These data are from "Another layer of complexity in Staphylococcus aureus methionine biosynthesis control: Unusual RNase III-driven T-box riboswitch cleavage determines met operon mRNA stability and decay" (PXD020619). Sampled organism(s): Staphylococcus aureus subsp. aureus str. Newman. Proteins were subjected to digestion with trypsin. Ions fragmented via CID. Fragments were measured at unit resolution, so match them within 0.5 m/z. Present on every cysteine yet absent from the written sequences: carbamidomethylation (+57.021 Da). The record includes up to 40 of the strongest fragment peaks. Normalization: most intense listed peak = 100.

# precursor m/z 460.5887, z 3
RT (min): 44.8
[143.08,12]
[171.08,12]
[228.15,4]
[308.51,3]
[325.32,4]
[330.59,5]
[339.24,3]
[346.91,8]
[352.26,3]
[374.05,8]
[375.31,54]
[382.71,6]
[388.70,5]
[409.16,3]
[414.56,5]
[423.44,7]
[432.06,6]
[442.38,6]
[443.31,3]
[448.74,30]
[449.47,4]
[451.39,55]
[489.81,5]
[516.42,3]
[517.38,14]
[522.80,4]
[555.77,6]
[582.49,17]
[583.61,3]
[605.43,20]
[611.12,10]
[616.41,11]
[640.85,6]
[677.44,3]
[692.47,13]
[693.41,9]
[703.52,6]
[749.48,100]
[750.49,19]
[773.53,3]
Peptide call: QHIANLSVYAQK(+8.01) 0.50
Peak annotations:
517.38: y4
616.41: y5 +V
703.52: y6 +S
352.26: y6++
677.44: b6
339.24: b6++
382.71: b7++ +S